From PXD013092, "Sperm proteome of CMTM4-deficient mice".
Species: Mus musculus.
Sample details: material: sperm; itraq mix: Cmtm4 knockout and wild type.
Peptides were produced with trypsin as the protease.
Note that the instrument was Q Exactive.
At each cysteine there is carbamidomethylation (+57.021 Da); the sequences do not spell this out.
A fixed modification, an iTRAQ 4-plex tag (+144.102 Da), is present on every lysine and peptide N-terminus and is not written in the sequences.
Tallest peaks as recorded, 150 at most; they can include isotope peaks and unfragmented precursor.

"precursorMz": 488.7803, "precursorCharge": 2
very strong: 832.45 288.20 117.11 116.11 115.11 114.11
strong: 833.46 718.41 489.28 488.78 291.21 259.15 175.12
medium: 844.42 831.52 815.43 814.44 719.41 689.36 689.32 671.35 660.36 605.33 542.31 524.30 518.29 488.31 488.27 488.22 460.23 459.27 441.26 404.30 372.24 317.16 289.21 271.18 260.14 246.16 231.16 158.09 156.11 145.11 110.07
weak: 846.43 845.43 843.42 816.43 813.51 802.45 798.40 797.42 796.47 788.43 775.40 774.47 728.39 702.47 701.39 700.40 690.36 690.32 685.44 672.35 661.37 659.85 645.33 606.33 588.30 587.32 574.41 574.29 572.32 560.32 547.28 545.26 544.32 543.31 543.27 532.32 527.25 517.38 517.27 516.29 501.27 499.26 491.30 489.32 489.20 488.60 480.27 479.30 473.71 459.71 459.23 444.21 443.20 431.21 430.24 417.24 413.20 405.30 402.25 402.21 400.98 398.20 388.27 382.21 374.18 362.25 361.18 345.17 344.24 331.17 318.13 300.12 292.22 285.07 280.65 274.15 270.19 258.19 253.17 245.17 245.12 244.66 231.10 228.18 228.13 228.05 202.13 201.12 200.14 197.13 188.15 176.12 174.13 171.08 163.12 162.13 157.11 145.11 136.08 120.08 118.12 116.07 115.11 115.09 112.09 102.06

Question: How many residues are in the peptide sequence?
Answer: Peptide length = 7 residues.

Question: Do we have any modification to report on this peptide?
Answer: Nope.

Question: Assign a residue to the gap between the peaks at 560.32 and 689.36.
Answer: The match is glutamate (E): gap 129.04, residue mass 129.04.

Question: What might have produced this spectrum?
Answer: NISTEIR, 0.85; or NLSTEIR, 0.15

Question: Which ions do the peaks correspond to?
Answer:
mz,ion
102.06,immonium E
112.09,immonium R-NH3
114.11,reporter
115.11,reporter
115.11,reporter
116.11,reporter
117.11,reporter
118.12,reporter 13C
145.11,intact tag
157.11,y1-H2O
158.09,y1-NH3
175.12,y1
176.12,y1 13C
201.12,int. IS
231.10,int. TE
231.16,a1
259.15,b1
270.19,y2-H2O
271.18,y2-NH3
288.20,y2
289.21,y2 13C
300.12,int. STE-H2O
318.13,int. STE
344.24,a2
372.24,b2
417.24,y3
431.21,int. ISTE
441.26,b3-H2O
459.27,b3
480.27,prec-NH3++
488.78,prec++
489.28,prec++ 13C
501.27,y4-NH3
518.29,y4
532.32,a4
542.31,b4-H2O
543.31,b4-H2O 13C
560.32,b4
587.32,y5-H2O
588.30,y5-NH3
605.33,y5
606.33,y5 13C
661.37,a5
671.35,b5-H2O
672.35,b5-H2O 13C
689.36,b5
690.36,b5 13C
700.40,y6-H2O
718.41,y6
719.41,y6 13C
802.45,b6

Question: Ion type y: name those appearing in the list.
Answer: y1, y2, y3, y4, y5 and y6.

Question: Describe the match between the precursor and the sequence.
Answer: We calculate m/z 488.7808, so the error is -1.1 ppm.

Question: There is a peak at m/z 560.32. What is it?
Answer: The ion b4 gives the peak at m/z 560.32; it corresponds to the first 4 residues (NIST), charge 1+.